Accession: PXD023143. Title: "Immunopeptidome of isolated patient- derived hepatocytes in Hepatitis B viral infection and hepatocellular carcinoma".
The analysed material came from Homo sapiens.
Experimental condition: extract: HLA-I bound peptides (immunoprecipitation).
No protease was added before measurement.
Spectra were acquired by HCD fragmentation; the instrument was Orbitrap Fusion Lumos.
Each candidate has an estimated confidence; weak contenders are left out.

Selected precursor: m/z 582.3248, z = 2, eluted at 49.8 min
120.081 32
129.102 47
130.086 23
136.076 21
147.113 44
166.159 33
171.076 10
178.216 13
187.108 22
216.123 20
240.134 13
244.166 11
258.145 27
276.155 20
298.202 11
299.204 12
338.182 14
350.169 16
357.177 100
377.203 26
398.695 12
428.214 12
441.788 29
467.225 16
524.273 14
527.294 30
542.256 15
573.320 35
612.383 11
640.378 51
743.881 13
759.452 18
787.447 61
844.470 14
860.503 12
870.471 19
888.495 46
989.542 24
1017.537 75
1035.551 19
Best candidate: RLQEIFTEK [0.99]
Modifications: none
Molecular formula: C52H86N14O16
Precursor mass error: +0.4 ppm
Intensity explained: 57%
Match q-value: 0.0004
Annotation: Imm-F (120.081), y1-H2O (129.102), y1-NH3 (130.086), y1 (147.113), y2-H2O (258.145), y2 (276.155), y3 (377.203), y4 (524.273), b4 (527.294), p-H2O²⁺ (573.320), a5 (612.383), b5 (640.378), a6 (759.452), b6 (787.447), a7 (860.503), b7 (888.495), a8 (989.542), b8 (1017.537)